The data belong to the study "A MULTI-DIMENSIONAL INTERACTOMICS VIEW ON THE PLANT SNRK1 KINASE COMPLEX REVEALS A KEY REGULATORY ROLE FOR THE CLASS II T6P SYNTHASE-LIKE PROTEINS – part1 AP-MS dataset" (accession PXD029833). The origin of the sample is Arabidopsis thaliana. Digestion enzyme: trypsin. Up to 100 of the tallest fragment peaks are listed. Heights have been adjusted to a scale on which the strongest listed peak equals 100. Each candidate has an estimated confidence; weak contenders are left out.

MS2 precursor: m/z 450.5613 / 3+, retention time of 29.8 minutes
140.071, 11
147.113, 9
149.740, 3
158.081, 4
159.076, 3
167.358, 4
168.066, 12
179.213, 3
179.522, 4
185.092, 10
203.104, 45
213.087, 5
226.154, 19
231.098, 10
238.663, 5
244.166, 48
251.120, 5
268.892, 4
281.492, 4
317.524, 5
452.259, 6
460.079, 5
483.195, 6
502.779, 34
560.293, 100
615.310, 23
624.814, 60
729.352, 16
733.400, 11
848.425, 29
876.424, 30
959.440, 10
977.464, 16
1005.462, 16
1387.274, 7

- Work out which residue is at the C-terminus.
  Residue: lysine (K).

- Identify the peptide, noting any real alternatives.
  TEDTLRENFPK 0.99

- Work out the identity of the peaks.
  y_1+ 147.11 | a_2+ 203.10 | b_2-H2O+ 213.09 | y_2-H2O+ 226.15 | b_2+ 231.10 | y_2+ 244.17 | y_7++ 452.26 | y_8++ 502.78 | y_9++ 560.29 | y_10++ 624.81 | b_8+ 959.44

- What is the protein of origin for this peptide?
  Coiled-coil protein (C24_LOCUS10909, A0A5S9X7I1), residues 133 to 143 (not unique: other genes encoding it, 2).

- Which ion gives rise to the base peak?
  That peak, m/z 560.293, is y_9++: the last 9 residues (DTLRENFPK), charge 2+.

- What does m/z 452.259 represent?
  That's y_7++ at m/z 452.259, in other words the last 7 residues (LRENFPK), charge 2+.